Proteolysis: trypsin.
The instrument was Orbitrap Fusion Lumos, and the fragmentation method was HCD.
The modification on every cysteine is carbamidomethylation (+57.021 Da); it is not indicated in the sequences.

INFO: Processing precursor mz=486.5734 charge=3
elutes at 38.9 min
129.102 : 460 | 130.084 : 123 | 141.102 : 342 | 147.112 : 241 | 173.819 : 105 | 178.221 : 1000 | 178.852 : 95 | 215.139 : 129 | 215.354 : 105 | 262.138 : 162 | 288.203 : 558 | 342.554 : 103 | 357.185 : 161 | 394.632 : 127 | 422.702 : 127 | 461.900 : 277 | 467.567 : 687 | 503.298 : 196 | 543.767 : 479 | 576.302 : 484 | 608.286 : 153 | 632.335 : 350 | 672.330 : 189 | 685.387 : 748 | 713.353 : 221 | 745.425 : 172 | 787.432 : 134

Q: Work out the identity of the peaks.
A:
* 129.102 = y(1)-H2O+
* 130.084 = y(1)-NH3+
* 147.112 = y(1)+
* 262.138 = y(2)+
* 357.185 = y(6)++
* 422.702 = y(7)++
* 543.767 = y(9)++
* 576.302 = y(5)+
* 608.286 = y(10)++
* 713.353 = y(6)+

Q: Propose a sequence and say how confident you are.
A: K(gg)EIEMHSINDK
Posterior probability: 0.99

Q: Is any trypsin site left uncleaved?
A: Zero missed sites.

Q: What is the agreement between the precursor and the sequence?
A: Computed m/z 486.5733, giving +0.2 ppm error.